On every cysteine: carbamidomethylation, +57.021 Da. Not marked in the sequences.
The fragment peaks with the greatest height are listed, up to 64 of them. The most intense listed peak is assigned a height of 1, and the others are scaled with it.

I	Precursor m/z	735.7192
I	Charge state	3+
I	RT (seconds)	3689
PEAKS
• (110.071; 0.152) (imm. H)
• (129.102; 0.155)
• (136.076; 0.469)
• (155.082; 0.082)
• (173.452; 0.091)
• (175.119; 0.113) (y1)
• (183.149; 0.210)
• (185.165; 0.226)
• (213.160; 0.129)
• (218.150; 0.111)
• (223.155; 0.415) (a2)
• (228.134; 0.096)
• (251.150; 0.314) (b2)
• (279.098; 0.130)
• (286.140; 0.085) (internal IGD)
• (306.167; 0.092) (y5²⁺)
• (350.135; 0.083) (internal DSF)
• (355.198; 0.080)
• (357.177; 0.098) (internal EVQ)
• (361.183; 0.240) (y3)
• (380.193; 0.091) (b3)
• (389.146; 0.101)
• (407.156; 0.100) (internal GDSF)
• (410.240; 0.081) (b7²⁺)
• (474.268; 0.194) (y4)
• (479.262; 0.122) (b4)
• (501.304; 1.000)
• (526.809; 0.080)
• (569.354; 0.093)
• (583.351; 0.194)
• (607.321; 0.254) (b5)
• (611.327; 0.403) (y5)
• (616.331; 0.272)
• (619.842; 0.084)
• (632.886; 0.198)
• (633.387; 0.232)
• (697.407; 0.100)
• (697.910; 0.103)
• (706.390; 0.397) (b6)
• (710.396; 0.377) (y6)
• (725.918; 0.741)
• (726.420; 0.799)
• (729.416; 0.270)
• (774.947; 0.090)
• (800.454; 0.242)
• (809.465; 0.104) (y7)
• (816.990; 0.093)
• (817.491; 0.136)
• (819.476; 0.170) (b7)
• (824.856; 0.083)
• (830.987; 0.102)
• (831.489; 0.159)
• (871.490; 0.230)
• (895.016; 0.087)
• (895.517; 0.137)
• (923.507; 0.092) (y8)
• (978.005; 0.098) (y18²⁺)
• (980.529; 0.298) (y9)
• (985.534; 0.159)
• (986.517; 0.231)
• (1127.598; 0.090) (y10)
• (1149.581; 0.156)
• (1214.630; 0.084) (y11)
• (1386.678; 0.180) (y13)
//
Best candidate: HIEVQVIGDSFGNVVHIGER
Certainty: firm
Other candidates: none
Modified residues: none
Molecular formula: C97H153N29O30
Theoretical neutral mass: 2204.1338 Da
Mass error: +0.9 ppm
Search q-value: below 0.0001
Protein match: Biotin carboxylase (accC, A0AA86AR07)
Position in protein: 209-228
Further peaks fit a co-eluting peptide: IVKETRPDLLVEGPIQYDAAIDPSVAK/4 at m/z 735.15, with b2 213.160, y2 218.150, y5 501.304, y6 616.331, y7 729.416, y8 800.454, y9 871.490, y10 986.517, y11 1149.581

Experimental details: The study's record names Sulfurospirillum multivorans and Sulfurospirillum cavolei NBRC 109482. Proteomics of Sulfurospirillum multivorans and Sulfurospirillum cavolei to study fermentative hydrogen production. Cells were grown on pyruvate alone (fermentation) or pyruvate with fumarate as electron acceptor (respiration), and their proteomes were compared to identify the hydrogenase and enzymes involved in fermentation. Experimental condition: material: cells; extract: crude extract, short SDS gel cleanup. Digest: trypsin. Fragmentation was carried out by HCD, with Orbitrap Fusion as the instrument.